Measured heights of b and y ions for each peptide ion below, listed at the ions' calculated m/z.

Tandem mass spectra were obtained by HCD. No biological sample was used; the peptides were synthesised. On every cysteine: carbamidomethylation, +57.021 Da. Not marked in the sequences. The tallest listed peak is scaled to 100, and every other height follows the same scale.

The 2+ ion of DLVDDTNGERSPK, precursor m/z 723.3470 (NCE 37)
147.113  4 y1
229.118  100 b2
244.166  13 y2
328.187  8 b3
331.198  7 y3
394.206  2 y7++
443.214  3 b4
444.730  9 y8++
487.299  15 y4
502.244  11 y9++
558.252  4 b10++
559.757  12 y10++
609.291  15 y11++
616.341  4 y5
659.288  3 b6
665.833  4 y12++
673.363  22 y6
787.406  27 y7
830.353  1 b8
888.453  46 y8
1003.480  34 y9
1115.496  3 b10
1118.507  68 y10
1202.528  3 b11
1217.576  23 y11

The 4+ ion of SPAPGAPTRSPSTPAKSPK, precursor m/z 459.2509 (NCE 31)
147.113  6 y1
185.092  44 b2
230.150  1 y4++
244.166  20 y2
256.129  21 b3
314.195  27 y6++
331.198  12 y3
353.182  1 b4
364.719  2 y7++
410.203  3 b5
418.225  1 b9++
451.921  6 y13+++
456.761  1 y9++
459.293  6 y4
461.741  3 b10++
475.600  1 y14+++
481.241  2 b6
494.607  2 y15+++
500.277  1 y10++
510.267  1 b11++
526.958  100 y16+++
530.330  7 y5
550.637  7 y17+++
553.783  3 b12++
578.328  1 y11++
582.988  1 y18+++
604.307  2 b13++
627.382  23 y6
628.852  2 y12++
677.378  42 y13++
712.896  11 y14++
728.430  1 y7
741.407  43 y15++
789.934  5 y16++
815.462  1 y8
912.515  1 y9
922.474  1 b10

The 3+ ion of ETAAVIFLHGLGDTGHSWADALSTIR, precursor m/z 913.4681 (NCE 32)
175.119  16 y1
231.098  10 b2
288.203  4 y2
302.135  34 b3
373.172  58 b4
389.251  4 y3
472.240  37 b5
476.283  16 y4
585.324  15 b6
589.367  10 y5
628.823  13 y11++
657.333  4 y12++
660.404  50 y6
707.857  19 y13++
732.393  10 b7
765.371  2 y14++
775.431  27 y7
793.882  12 y15++
810.412  7 b16++
846.468  42 y8
850.424  9 y16++
853.928  6 b17++
878.934  57 y17++
947.464  100 y18++
982.536  7 b9
1004.006  31 y19++
1032.547  43 y9
1039.557  4 b10
1040.000  4 b20++
1075.519  2 b21++
1077.540  55 y20++
1119.579  58 y10
1134.082  49 y21++
1152.641  4 b11
1183.616  18 y22++
1209.663  1 b12
1219.135  9 y23++
1254.653  10 y24++
1256.638  7 y11
1313.660  8 y12
1324.690  6 b13
1414.707  13 y13
1482.759  5 b15
1529.734  3 y14
1586.756  12 y15
1699.840  3 y16
1756.861  13 y17
1893.920  2 y18

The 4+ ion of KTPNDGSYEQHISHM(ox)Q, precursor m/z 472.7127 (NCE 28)
147.076  32 y1
221.126  5 b4++
230.150  16 b2
278.640  26 b5++
294.112  16 y2
307.151  7 b6++
327.203  5 b3
350.667  4 b7++
384.677  4 y6++
396.842  19 y9+++
425.852  6 y10+++
431.171  6 y3
441.246  20 b4
448.706  17 y7++
513.227  53 y8++
518.203  21 y4
556.273  14 b5
594.759  100 y9++
613.294  15 b6
629.278  4 b11++
631.287  9 y5
638.275  53 y10++
666.786  24 y11++
700.326  5 b7
724.299  7 y12++
768.346  10 y6

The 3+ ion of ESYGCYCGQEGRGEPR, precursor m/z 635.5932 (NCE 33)
175.119  7 y1
217.082  8 b2
272.172  48 y2
336.183  4 y6++
400.704  2 y7++
458.236  3 y4
493.244  21 y9++
573.259  38 y10++
654.791  64 y11++
734.806  30 y12++
763.317  100 y13++
844.849  30 y14++
888.365  9 y15++

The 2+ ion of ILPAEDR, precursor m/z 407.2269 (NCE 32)
175.119  18 y1
227.175  9 b2
290.146  16 y2
294.143  70 y5++
350.685  1 y6++
419.188  15 y3
490.226  41 y4
587.278  100 y5
700.362  2 y6

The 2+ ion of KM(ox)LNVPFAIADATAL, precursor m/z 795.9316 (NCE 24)
132.102  3 y1
203.139  18 y2
276.138  4 b2
304.187  21 y3
375.224  6 y4
389.222  5 b3
423.731  1 b7++
459.249  18 b8++
490.251  6 y5
503.265  5 b4
515.791  35 b9++
551.310  22 b10++
561.288  19 y6
602.333  100 b5
608.823  44 b11++
644.342  40 b12++
674.372  8 y7
694.866  51 b13++
699.386  5 b6
730.384  22 b14++
745.409  3 y8
846.454  9 b7
892.477  1 y9
917.491  24 b8
989.530  28 y10
1030.575  39 b9
1088.599  2 y11
1101.613  16 b10
1202.642  1 y12
1216.639  8 b11
1287.677  15 b12
1315.726  1 y13
1388.724  5 b13
1459.761  1 b14

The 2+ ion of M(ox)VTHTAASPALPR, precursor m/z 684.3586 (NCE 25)
175.119  3 y1
247.111  29 b2
272.172  43 y2
348.159  27 b3
385.256  7 y3
456.293  3 y4
485.218  35 b4
510.783  58 y10++
553.346  46 y5
561.307  96 y11++
586.265  50 b5
610.841  7 y12++
640.378  50 y6
657.302  30 b6
711.415  59 y7
728.340  26 b7
782.452  86 y8
815.372  25 b8
883.500  100 y9
983.461  5 b10
1020.559  39 y10
1096.546  23 b11
1121.606  26 y11

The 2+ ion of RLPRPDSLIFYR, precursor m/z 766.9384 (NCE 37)
175.119  88 y1
270.192  14 b2
338.182  11 y2
368.217  28 b6++
468.275  9 b8++
485.251  10 y3
523.346  7 b4
524.817  11 b9++
598.351  20 b10++
620.399  5 b5
632.346  26 y10++
679.883  22 b11++
688.888  78 y11++
711.419  6 y5
735.426  26 b6
798.451  100 y6
913.478  5 y7
1010.531  58 y8
1195.695  5 b10
1263.684  6 y10
1358.758  6 b11
1376.769  6 y11

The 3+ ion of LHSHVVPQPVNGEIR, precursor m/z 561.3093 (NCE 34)
175.119  7 y1
238.124  1 b4++
251.150  5 b2
287.658  5 b5++
288.203  12 y2
337.193  9 b6++
338.182  3 b3
385.719  5 b7++
392.719  12 y7++
417.246  1 y3
449.748  8 b8++
474.267  5 y4
475.241  14 b4
498.275  1 b9++
505.275  5 y9++
554.809  1 y10++
574.310  28 b5
588.310  40 y5
673.378  46 b6
687.378  12 y6
770.431  1 b7
784.431  100 y7
898.489  11 b8
912.490  3 y8
1009.543  8 y9
1108.611  1 y10